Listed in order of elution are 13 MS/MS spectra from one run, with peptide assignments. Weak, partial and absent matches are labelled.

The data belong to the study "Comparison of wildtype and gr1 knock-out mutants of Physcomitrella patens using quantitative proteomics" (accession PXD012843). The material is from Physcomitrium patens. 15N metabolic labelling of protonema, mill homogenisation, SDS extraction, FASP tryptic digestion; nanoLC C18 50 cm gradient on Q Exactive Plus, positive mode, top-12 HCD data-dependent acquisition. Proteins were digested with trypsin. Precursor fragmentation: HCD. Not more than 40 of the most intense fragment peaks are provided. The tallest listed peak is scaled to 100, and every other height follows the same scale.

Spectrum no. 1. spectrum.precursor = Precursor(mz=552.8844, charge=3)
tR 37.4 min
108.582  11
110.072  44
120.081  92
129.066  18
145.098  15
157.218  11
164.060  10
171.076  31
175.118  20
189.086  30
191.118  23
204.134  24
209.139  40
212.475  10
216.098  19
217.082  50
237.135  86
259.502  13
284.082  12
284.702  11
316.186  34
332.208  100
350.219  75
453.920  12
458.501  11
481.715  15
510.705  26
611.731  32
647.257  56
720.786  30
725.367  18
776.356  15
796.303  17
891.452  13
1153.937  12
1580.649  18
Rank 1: TDFASDSHNC[Carbamidomethyl]GTC[Carbamidomethyl]GK (90%)
Intensity explained: 38%; Source protein: Uncharacterized protein (LOC112283023, A0A2K1KIU1); Species: Physcomitrium patens; Measured neutral mass: 1655.631 Da; Stretches of unproven order: T1-D2, S5-D6, S7-H8, N9-C13, G14-K15
Interpreted peaks:
m/z 120.081: imm F
m/z 647.257: y12++
m/z 217.082: b2
m/z 110.072: imm H
m/z 611.731: y11++
m/z 720.786: y13++
m/z 189.086: a2
m/z 510.705: y9++
m/z 204.134: y2
m/z 796.303: y7

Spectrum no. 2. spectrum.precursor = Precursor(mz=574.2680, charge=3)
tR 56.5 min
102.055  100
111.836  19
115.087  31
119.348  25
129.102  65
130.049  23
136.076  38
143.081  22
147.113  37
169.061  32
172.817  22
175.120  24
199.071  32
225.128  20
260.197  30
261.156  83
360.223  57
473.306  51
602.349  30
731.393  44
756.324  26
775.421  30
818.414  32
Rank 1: EGESEKNESEELVGGK (90%)
Intensity explained: 64%; Source protein: NAD(P)-binding domain-containing protein (LOC112292593, A0A7I4F661); Species: Physcomitrium patens; Measured neutral mass: 1719.782 Da; Stretches of unproven order: E1-E8
Interpreted peaks:
m/z 102.055: a1
m/z 261.156: y3
m/z 129.102: y1-H2O
m/z 360.223: y4
m/z 473.306: y5
m/z 731.393: y7
m/z 147.113: y1
m/z 169.061: b2-H2O
m/z 818.414: y8
m/z 602.349: y6
m/z 756.324: b7-H2O

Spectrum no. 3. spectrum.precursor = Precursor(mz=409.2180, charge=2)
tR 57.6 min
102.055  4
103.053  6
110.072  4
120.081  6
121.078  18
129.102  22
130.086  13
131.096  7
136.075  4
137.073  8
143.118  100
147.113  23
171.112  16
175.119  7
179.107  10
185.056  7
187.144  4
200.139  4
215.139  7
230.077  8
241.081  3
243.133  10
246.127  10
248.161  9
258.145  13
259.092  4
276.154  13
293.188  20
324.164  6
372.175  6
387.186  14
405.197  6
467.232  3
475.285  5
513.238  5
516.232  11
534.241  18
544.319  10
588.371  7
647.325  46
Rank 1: GLIEEEK (50%); GLLEEEK (50%)
These differ only by I and L, which have the same mass.
Measured neutral mass: 816.421 Da
Interpreted peaks (first sequence):
m/z 143.118: a2
m/z 647.325: y5
m/z 147.113: y1
m/z 129.102: y1-H2O
m/z 534.241: y4
m/z 171.112: b2
m/z 387.186: y3-H2O
m/z 258.145: y2-H2O
m/z 276.154: y2
m/z 130.086: y1-NH3
m/z 516.232: y4-H2O
m/z 243.133: int IE
m/z 215.139: int IE-CO
m/z 324.164: y5++
m/z 405.197: y3
m/z 372.175: int IEE
m/z 102.055: imm E
m/z 259.092: int EE
m/z 241.081: int EE-H2O

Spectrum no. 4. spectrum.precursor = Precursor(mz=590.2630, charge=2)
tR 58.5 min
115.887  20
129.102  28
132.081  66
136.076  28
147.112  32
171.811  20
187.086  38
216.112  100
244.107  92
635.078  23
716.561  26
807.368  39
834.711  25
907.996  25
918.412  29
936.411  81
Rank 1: GWETTEEAEK (90%)
Intensity explained: 60%; Source protein: Methyltransferase (LOC112284584, A9SWV7); Species: Physcomitrium patens; Measured neutral mass: 1178.511 Da; Stretches of unproven order: G1-W2, T4-E9
Interpreted peaks:
m/z 216.112: a2
m/z 244.107: b2
m/z 936.411: y8
m/z 807.368: y7
m/z 147.112: y1
m/z 918.412: y8-H2O
m/z 129.102: y1-H2O

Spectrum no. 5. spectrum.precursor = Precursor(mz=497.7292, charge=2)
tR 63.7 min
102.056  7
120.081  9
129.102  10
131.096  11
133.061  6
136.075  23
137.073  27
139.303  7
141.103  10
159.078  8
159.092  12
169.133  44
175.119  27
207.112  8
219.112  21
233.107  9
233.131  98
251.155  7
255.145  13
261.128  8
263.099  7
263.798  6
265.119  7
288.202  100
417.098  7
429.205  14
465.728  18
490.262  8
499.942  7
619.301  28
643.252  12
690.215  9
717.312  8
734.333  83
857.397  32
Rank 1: M[Oxidation]IDESDLR (99%)
Intensity explained: 56%; Source protein: Geranylgeranyl diphosphate reductase, chloroplastic (LOC112295439, A9U1T8); Species: Physcomitrium patens; Measured neutral mass: 993.444 Da; Stretches of unproven order: M1-I2, S5-D6
Interpreted peaks:
m/z 288.202: y2
m/z 233.131: a2
m/z 734.333: y6
m/z 619.301: y5
m/z 175.119: y1
m/z 465.728: precursor-CH4SO++
m/z 643.252: b6-CH4SO
m/z 490.262: y4
m/z 717.312: y6-NH3
m/z 261.128: b2
m/z 102.056: imm E

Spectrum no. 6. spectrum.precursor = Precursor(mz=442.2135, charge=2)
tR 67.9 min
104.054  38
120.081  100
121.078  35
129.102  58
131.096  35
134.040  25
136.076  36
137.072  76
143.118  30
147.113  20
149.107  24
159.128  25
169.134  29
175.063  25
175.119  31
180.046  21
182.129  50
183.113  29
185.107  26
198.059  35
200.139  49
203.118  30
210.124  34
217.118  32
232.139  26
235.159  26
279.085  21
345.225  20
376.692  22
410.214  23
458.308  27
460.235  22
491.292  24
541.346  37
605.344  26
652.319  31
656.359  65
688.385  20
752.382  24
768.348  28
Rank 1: MM[Oxidation]M[Oxidation]LIGR (95%)
Intensity explained: 24%; Source protein: Uncharacterized protein (LOC112275033, A9TY07); Species: Physcomitrium patens; Measured neutral mass: 882.412 Da; Stretches of unproven order: none
Interpreted peaks:
m/z 104.054: imm M
m/z 541.346: y5-CH4SO
m/z 175.119: y1
m/z 458.308: y4
m/z 605.344: y5
m/z 232.139: y2
m/z 752.382: y6
m/z 410.214: precursor-CH4SO++
m/z 376.692: y6++
m/z 279.085: b2
m/z 345.225: y3
m/z 688.385: y6-CH4SO

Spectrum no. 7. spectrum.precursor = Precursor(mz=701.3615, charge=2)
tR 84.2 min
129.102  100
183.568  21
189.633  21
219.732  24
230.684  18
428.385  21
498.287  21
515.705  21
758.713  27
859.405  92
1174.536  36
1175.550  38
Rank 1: KVSDLPEGTNWR (60%)
Measured neutral mass: 1400.708 Da
Interpreted peaks:
m/z 859.405: y7
m/z 1174.536: y10

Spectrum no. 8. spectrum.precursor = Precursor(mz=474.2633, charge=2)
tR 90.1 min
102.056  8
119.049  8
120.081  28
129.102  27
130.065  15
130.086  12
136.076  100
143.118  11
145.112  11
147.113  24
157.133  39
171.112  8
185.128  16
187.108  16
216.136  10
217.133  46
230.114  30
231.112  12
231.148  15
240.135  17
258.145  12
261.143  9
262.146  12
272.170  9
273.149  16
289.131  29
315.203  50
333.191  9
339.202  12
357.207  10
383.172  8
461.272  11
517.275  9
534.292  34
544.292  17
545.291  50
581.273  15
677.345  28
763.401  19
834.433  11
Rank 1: LAGYDIPAK (98%)
Intensity explained: 36%; Source protein: Cytochrome P450 (LOC112289701, A9SLQ9); Species: Physcomitrium patens; Measured neutral mass: 946.512 Da; Stretches of unproven order: G3-I6, P7-A8
Interpreted peaks:
m/z 136.076: imm Y
m/z 315.203: y3
m/z 157.133: a2
m/z 129.102: y1-H2O
m/z 147.113: y1
m/z 763.401: y7
m/z 185.128: b2
m/z 130.086: y1-NH3
m/z 834.433: y8

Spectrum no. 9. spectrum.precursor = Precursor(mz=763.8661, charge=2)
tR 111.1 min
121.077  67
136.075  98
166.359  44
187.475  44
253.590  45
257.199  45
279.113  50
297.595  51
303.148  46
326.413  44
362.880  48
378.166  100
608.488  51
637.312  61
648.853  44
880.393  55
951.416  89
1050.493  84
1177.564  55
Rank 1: YDVVVAQDGSGNFR (90%)
Intensity explained: 43%; Source protein: Pectinesterase (LOC112287715, A0A2K1JX60); Species: Physcomitrium patens; Measured neutral mass: 1525.718 Da; Stretches of unproven order: Y1-V3, Q7-D8, G9-R14
Interpreted peaks:
m/z 378.166: b3
m/z 136.075: imm Y
m/z 951.416: y9
m/z 1050.493: y10
m/z 637.312: y6
m/z 880.393: y8

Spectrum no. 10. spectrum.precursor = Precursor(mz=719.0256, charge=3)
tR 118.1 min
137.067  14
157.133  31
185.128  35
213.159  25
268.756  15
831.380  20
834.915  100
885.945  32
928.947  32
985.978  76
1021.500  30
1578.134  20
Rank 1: LANSTPLNELRDPEEDSVR (90%)
Intensity explained: 75%; Source protein: Cytochrome b-c1 complex subunit Rieske, mitochondrial (LOC112273700, A0A2K1IVQ9); Species: Physcomitrium patens; Measured neutral mass: 2154.055 Da; Stretches of unproven order: S4-T5, P6-D12, P13-R19
Interpreted peaks:
m/z 834.915: y14++
m/z 985.978: y17++
m/z 185.128: b2
m/z 928.947: y16++
m/z 157.133: a2
m/z 1021.500: y18++
m/z 831.380: y7

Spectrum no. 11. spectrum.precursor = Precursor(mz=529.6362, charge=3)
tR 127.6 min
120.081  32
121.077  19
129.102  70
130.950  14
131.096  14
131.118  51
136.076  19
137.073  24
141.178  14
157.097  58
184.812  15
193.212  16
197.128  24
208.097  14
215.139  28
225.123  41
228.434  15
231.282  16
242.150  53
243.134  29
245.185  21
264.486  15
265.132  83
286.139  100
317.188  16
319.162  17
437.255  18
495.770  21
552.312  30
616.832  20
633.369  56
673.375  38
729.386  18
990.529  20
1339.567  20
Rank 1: LQLELGGKDPVYVR (90%)
Intensity explained: 30%; Source protein: Aldehyde dehydrogenase domain-containing protein (LOC112276902, A0A2K1IFB9); Species: Physcomitrium patens; Measured neutral mass: 1585.887 Da; Stretches of unproven order: L1-Q2, G6-D9, P10-R14
Interpreted peaks:
m/z 633.369: y5
m/z 242.150: b2
m/z 225.123: b2-NH3
m/z 673.375: y12++
m/z 552.312: y10++
m/z 495.770: y9++
m/z 990.529: y9
m/z 616.832: y11++
m/z 136.076: imm Y
m/z 317.188: y5++

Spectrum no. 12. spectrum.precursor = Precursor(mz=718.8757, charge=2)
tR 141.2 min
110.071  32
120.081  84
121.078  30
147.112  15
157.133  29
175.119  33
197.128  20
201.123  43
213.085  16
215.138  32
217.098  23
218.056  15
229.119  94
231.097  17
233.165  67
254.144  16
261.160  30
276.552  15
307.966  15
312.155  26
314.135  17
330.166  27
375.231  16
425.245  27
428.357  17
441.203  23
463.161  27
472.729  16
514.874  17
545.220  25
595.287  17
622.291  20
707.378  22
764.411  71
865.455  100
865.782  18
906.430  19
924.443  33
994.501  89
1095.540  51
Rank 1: IDLTETGGQFSLR (99%)
Intensity explained: 59%; Measured neutral mass: 1435.737 Da; Stretches of unproven order: I1-D2, G8-F10, S11-L12
Interpreted peaks:
m/z 865.455: y8
m/z 229.119: b2
m/z 994.501: y9
m/z 120.081: imm F
m/z 764.411: y7
m/z 1095.540: y10
m/z 201.123: a2
m/z 175.119: y1
m/z 215.138: int LT
m/z 425.245: b4-H2O
m/z 330.166: int DLT
m/z 312.155: int DLT-H2O
m/z 707.378: y6
m/z 197.128: int LT-H2O
m/z 231.097: int TE
m/z 213.085: int TE-H2O
m/z 375.231: y3

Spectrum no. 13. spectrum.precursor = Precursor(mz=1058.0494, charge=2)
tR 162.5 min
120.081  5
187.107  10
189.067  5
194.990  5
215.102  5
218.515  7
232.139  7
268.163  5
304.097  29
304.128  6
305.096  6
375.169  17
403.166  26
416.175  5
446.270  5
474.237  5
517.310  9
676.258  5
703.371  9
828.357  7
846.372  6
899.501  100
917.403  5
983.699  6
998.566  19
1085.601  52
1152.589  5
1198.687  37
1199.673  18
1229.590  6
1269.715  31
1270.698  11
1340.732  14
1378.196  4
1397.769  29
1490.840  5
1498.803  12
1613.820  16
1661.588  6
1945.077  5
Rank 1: GMDVVDTGAALSVPVGEATLGR (90%)
Intensity explained: 80%; Source protein: ATP synthase subunit beta, chloroplastic (atpB, P80658); Species: Physcomitrium patens; Measured neutral mass: 2114.084 Da; Stretches of unproven order: G1-M2, P14-V15, G16-E17, T19-L20, G21-R22
Interpreted peaks:
m/z 899.501: y9
m/z 1085.601: y11
m/z 1198.687: y12
m/z 1269.715: y13
m/z 304.097: b3
m/z 1397.769: y15
m/z 403.166: b4
m/z 998.566: y10
m/z 375.169: a4
m/z 1613.820: y17
m/z 1340.732: y14
m/z 1498.803: y16
m/z 187.107: int SV
m/z 517.310: y5
m/z 703.371: y7
m/z 828.357: b9-H2O
m/z 232.139: y2
m/z 846.372: b9
m/z 917.403: b10
m/z 215.102: int DV
m/z 189.067: b2
m/z 446.270: y4